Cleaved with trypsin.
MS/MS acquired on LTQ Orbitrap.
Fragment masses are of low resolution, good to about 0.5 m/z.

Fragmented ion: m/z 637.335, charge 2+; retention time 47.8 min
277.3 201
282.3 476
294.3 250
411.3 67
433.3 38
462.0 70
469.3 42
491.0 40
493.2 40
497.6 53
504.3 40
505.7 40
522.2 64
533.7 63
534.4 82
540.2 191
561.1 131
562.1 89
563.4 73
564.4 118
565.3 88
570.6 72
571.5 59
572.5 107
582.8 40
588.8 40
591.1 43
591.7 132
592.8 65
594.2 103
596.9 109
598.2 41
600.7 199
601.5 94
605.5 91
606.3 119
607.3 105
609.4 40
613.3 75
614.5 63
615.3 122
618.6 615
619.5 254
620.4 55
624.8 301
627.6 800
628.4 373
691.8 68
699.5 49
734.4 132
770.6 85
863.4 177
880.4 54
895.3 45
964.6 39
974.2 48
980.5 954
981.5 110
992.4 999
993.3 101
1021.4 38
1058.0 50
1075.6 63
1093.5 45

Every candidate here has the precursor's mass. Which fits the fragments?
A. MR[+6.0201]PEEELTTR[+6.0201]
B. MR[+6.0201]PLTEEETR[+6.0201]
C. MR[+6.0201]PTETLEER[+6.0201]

B; MR[+6.0201]PLTEEETR[+6.0201]. b and y ions matched: 7 for A, 14 for B and 6 for C.

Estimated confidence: 99%
Labelled peaks: [(277.3, "b2-NH3"), (282.3, "y2"), (294.3, "b2"), (411.3, "y3"), (504.3, "b4"), (522.2, "y4-H2O"), (540.2, "y4"), (605.5, "b5"), (734.4, "b6"), (770.6, "y6"), (863.4, "b7"), (964.6, "a8"), (980.5, "y8"), (981.5, "y8 13C"), (992.4, "b8"), (993.3, "b8 13C"), (1075.6, "b9-H2O"), (1093.5, "b9")]